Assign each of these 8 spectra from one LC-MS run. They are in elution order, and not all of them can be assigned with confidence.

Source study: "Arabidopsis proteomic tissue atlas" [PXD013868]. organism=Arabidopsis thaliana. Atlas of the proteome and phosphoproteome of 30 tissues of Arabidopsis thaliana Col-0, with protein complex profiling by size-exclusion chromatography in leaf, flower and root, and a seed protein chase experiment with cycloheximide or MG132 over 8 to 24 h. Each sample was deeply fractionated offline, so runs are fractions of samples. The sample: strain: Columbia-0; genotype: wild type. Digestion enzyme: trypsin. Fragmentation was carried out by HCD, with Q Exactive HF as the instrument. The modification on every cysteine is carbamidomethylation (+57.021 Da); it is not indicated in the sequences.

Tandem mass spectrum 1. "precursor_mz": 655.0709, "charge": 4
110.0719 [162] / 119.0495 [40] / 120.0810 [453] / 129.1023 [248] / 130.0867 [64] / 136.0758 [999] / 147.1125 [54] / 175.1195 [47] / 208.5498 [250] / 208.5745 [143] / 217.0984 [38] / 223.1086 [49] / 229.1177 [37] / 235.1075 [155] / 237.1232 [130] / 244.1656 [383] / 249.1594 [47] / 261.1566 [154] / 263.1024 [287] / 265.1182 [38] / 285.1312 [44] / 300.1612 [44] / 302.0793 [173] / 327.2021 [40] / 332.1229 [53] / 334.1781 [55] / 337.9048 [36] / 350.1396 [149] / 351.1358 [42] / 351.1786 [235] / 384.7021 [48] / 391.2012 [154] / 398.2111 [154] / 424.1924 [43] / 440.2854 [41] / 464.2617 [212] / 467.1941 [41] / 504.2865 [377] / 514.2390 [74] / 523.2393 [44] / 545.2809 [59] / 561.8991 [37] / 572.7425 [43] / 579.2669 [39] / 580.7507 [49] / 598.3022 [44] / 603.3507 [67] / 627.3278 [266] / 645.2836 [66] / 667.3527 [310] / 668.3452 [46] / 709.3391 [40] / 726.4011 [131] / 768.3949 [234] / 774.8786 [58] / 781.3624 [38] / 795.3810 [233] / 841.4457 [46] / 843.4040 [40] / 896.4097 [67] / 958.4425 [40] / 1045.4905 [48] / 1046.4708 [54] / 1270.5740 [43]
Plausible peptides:
#1 VNHIYVNSDDIKETGYTYIM(ox)PK with an M+1 precursor: firm, 98%
Formula: C117H178N28O38S
Assignments: {"110.0719": "immonium H", "129.1023": "y1-H2O+", "130.0867": "y1-NH3+", "136.0758": "immonium Y", "147.1125": "y1+", "229.1177": "internal-DI", "237.1232": "internal-YT-CO", "244.1656": "y2+", "265.1182": "internal-YT", "327.2021": "y3-CH4SO+", "334.1781": "y5++", "351.1786": "b3+", "384.7021": "y6++", "391.2012": "y3+", "424.1924": "internal-YIM(ox)", "440.2854": "y4-CH4SO+", "464.2617": "b4+", "504.2865": "y4+", "579.2669": "b10++", "603.3507": "y5-CH4SO+", "627.3278": "b5+", "667.3527": "y5+", "726.4011": "b6+", "768.3949": "y6+", "843.4040": "b15++"}

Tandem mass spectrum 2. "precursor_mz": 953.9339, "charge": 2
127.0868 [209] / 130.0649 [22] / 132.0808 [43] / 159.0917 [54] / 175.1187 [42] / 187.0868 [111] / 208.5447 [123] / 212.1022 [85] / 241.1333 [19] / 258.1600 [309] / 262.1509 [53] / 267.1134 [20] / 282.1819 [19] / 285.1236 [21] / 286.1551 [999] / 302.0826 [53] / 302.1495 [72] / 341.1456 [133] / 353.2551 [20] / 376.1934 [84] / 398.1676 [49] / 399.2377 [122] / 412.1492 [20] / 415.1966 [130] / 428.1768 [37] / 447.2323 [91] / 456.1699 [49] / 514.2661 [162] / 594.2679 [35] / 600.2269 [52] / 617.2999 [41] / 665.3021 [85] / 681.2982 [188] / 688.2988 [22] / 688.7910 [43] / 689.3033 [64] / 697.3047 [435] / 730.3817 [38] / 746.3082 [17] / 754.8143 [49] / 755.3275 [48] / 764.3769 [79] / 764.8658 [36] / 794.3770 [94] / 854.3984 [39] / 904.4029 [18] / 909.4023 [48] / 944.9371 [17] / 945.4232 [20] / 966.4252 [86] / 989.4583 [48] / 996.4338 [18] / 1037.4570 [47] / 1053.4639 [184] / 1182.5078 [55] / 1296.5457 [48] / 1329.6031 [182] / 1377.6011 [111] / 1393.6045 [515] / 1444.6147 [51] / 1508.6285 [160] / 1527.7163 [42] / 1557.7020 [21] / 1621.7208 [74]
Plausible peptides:
#1 VWLDPNESGDISM(ox)ANSR: fair, 65%
#2 VWLDPNEGSDISM(ox)ANSR: speculative, 25%
Assignments, taking the likeliest candidate: {"159.0917": "immonium W", "175.1187": "y1+", "212.1022": "internal-PN", "258.1600": "a2+", "262.1509": "y2+", "286.1551": "b2+", "341.1456": "internal-PNE", "376.1934": "y3+", "399.2377": "b3+", "415.1966": "internal-WLD", "428.1768": "internal-PNES", "447.2323": "y4+", "456.1699": "internal-DPNE", "514.2661": "b4+", "594.2679": "y5+", "600.2269": "internal-PNESGD", "617.2999": "y6-CH4SO+", "665.3021": "y13-CH4SO++", "681.2982": "y6+", "688.2988": "y13-H2O++", "688.7910": "y13-NH3++", "697.3047": "y13++", "730.3817": "y7-CH4SO+", "746.3082": "y14-NH3++", "754.8143": "y14++", "794.3770": "y7+", "854.3984": "b7+", "904.4029": "y16++", "909.4023": "y8+", "944.9371": "precursor-H2O++", "945.4232": "precursor-NH3++", "966.4252": "y9+", "989.4583": "y10-CH4SO+", "1053.4639": "y10+", "1182.5078": "y11+", "1296.5457": "y12+", "1329.6031": "y13-CH4SO+", "1393.6045": "y13+", "1508.6285": "y14+", "1621.7208": "y15+"}

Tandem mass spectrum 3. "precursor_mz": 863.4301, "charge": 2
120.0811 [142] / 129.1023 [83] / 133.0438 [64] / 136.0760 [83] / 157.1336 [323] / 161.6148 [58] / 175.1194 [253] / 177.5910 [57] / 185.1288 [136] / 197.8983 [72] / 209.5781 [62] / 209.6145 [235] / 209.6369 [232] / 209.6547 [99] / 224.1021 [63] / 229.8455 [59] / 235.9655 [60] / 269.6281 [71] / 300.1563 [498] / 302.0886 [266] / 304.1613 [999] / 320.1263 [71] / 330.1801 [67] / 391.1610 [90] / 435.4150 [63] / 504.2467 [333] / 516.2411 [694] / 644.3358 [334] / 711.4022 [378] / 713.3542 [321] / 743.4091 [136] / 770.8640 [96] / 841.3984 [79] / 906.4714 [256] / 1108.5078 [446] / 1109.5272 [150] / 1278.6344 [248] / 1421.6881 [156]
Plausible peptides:
#1 AIDFGLSDYVKPDER with an M+1 precursor: firm, 99%
Formula: C77H117N19O26
Assignments: {"120.0811": "immonium F", "136.0760": "immonium Y", "157.1336": "a2+", "175.1194": "y1+", "185.1288": "b2+", "300.1563": "b3+", "304.1613": "y2+", "320.1263": "internal-DFG", "504.2467": "b5+", "516.2411": "y4+", "644.3358": "y5+", "713.3542": "y12++", "743.4091": "y6+", "770.8640": "y13++", "906.4714": "y7+", "1278.6344": "y11+", "1421.6881": "b13+"}

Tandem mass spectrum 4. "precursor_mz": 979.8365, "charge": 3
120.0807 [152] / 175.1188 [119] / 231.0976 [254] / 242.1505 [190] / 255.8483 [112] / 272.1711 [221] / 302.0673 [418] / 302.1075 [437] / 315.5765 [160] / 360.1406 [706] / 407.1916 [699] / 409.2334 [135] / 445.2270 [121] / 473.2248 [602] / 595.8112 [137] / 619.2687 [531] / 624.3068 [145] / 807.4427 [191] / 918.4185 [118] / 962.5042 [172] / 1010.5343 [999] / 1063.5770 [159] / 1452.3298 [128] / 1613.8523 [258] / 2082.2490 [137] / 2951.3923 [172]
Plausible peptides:
#1 TEELIDQSPPPDPDPIQNSNLIIHPR with an M+2 precursor: good, 90%
Formula: C128H203N35O44
Assignments: {"175.1188": "y1+", "231.0976": "b2+", "242.1505": "internal-IQ", "272.1711": "y2+", "360.1406": "b3+", "407.1916": "internal-PPPD", "409.2334": "y3+", "445.2270": "a4+", "473.2248": "b4+", "619.2687": "internal-PPPDPD", "807.4427": "y14++", "1010.5343": "y18++"}

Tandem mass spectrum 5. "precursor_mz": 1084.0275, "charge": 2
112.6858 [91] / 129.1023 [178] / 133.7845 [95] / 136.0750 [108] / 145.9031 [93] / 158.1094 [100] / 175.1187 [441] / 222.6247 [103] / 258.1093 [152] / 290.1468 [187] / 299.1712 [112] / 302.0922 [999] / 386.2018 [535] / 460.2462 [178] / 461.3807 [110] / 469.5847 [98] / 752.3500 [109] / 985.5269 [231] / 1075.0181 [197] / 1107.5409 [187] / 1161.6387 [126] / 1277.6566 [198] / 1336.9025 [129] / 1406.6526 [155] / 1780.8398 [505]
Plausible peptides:
#1 KQEPYNEAVNQLYEAVDR with an M+1 precursor: good, 90%
Formula: C94H144N26O33
Assignments: {"136.0750": "immonium Y", "175.1187": "y1+", "258.1093": "internal-QE", "290.1468": "y2+", "386.2018": "b3+", "460.2462": "y4+", "752.3500": "y6+", "1075.0181": "precursor-NH3++", "1107.5409": "y9+", "1277.6566": "y11+", "1780.8398": "y15+"}

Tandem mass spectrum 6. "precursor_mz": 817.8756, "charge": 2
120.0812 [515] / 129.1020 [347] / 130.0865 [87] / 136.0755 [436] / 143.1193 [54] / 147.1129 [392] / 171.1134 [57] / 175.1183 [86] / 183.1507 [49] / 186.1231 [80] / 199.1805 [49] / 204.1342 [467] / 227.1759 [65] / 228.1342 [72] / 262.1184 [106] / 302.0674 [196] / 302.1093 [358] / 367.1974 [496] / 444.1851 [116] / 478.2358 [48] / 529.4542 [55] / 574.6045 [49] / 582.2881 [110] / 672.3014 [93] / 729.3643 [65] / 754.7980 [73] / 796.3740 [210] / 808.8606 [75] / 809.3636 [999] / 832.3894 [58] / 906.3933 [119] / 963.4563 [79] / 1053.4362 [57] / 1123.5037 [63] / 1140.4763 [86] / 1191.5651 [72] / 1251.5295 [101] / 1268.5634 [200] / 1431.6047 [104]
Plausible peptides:
#1 (carb)-REDVESFFSQYGK: fair, 65%
#2 something else: speculative, 35%
Assignments: {"120.0812": "immonium F", "129.1020": "y1-H2O+", "130.0865": "y1-NH3+", "136.0755": "immonium Y", "147.1129": "y1+", "186.1231": "y2-H2O+", "204.1342": "y2+", "367.1974": "y3+", "444.1851": "b3+", "478.2358": "y4-NH3+", "582.2881": "y5+", "672.3014": "b5+", "729.3643": "y6+", "808.8606": "precursor-H2O++", "809.3636": "precursor-NH3++", "906.3933": "b7+", "963.4563": "y8+", "1191.5651": "y10+", "1251.5295": "b10-NH3+", "1268.5634": "b10+", "1431.6047": "b11+"}

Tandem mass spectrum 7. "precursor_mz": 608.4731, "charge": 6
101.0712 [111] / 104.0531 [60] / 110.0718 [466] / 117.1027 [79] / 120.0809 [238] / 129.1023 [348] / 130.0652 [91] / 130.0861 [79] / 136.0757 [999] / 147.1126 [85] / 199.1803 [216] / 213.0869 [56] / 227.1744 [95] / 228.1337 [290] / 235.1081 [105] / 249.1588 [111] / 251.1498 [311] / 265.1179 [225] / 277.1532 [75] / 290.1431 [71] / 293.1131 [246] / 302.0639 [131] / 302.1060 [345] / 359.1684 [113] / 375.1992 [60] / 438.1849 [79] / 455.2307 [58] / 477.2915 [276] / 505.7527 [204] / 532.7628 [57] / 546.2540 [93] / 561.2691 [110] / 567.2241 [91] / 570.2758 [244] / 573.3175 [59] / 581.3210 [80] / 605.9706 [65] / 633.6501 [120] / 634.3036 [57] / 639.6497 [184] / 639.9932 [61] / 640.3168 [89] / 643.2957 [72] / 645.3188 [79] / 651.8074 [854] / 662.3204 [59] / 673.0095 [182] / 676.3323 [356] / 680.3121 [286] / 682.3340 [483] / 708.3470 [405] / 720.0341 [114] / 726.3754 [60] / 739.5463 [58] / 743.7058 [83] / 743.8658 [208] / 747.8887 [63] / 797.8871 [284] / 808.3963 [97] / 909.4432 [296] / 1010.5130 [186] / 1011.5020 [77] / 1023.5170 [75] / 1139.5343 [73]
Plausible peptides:
#1 VQFHQDQAHFLVVHETQLAIYETTKLECMK with an M+2 precursor: good, 95%
#2 VQFHQDQAHFLVVHETQ(deam)LAIYETTKLECMK with an M+1 precursor: speculative, 5%
A deamidated peptide is hard to tell from a heavier isotope of the unmodified one.
Formula: C163H251N43O48S2
Assignments, taking the likeliest candidate: {"101.0712": "immonium Q", "104.0531": "immonium M", "110.0718": "immonium H", "120.0809": "immonium F", "129.1023": "y1-H2O+", "130.0861": "y1-NH3+", "136.0757": "immonium Y", "147.1126": "y1+", "228.1337": "b2+", "249.1588": "internal-IY-CO", "265.1179": "internal-YE-CO", "277.1532": "internal-IY", "293.1131": "internal-YE", "375.1992": "b3+", "438.1849": "y3+", "455.2307": "y7++", "505.7527": "y8++", "546.2540": "b9++", "561.2691": "y9-H2O++", "567.2241": "y4+", "570.2758": "y9++", "605.9706": "b15+++", "639.6497": "b16+++", "640.3168": "b5+", "643.2957": "y10-NH3++", "651.8074": "y10++", "676.3323": "b11++", "680.3121": "y5+", "682.3340": "b17+++", "708.3470": "y11++", "720.0341": "b18+++", "743.7058": "b19+++", "743.8658": "y12++", "808.3963": "y6+", "909.4432": "y7+", "1010.5130": "y8+", "1139.5343": "y9+"}

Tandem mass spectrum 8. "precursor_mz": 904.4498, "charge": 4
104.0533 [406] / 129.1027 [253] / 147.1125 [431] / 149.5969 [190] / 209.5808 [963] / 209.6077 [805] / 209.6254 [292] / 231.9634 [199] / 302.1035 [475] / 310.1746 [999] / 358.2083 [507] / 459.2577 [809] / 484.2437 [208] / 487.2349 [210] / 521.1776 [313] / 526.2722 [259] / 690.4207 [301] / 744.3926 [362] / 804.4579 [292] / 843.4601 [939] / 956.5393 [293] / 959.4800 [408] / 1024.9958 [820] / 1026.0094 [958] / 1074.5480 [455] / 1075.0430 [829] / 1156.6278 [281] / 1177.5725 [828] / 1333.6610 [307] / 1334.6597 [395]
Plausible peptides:
#1 SQVYTQHAYM(ox)RPLGVVAMVMGVDEENGPLLYK with an M+3 precursor: good, 85%
#2 something else: speculative, 15%
Formula: C160H251N41O48S3
Assignments: {"104.0533": "immonium M", "129.1027": "y1-H2O+", "147.1125": "y1+", "310.1746": "y2+", "690.4207": "y6+", "804.4579": "y7+", "959.4800": "b17++", "1024.9958": "b18++", "1074.5480": "b19++", "1075.0430": "b19++ M+1", "1177.5725": "y10+", "1333.6610": "y12+", "1334.6597": "y12+ M+1"}